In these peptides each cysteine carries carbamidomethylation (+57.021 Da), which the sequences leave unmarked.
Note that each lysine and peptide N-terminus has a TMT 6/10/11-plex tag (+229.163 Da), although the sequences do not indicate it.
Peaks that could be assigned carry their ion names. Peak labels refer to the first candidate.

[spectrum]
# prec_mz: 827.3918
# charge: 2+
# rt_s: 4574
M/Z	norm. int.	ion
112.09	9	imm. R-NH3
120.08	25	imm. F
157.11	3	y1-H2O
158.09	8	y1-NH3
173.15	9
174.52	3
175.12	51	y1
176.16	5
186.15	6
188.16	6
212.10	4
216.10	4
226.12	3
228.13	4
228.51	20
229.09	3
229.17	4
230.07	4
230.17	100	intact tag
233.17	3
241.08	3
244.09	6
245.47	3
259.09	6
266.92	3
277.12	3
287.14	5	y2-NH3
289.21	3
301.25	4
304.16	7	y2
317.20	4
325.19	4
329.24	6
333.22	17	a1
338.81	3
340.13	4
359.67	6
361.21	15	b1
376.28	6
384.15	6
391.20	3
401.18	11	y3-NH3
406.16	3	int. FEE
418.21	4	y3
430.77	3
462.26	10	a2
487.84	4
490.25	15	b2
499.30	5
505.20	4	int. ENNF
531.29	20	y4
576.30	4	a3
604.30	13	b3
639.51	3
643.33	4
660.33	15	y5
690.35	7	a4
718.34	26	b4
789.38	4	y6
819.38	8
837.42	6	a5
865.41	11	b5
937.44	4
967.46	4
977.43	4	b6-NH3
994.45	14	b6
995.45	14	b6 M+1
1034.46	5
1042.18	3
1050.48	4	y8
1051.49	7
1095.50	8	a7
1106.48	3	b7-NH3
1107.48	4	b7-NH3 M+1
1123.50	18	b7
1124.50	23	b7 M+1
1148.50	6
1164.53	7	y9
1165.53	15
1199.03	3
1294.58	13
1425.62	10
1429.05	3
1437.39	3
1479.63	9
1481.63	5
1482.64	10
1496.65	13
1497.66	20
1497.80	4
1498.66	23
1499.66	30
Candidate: MENNFEEINER
ID confidence: 0.99
Modifications: only the fixed ones; Elemental formula: C66[13C]4H109N18[15N]O25S; Share of listed intensity explained: 57%; Cleavages seen: 10 of 10; Protein match: ER-retained PMA1-suppressing protein 1 (EPS1, P40557); Position in protein: 506-516; Organism: Saccharomyces cerevisiae; Measured neutral mass: 1652.769 Da; Residues whose order the peaks leave open: none

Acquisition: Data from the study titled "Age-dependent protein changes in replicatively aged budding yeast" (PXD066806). The sample material stems from Saccharomyces cerevisiae. Conditions of this sample: strain: BY4743 (diploid); material: isolated nuclei. Peptides were generated by digestion with trypsin. Instrument of acquisition: Q Exactive.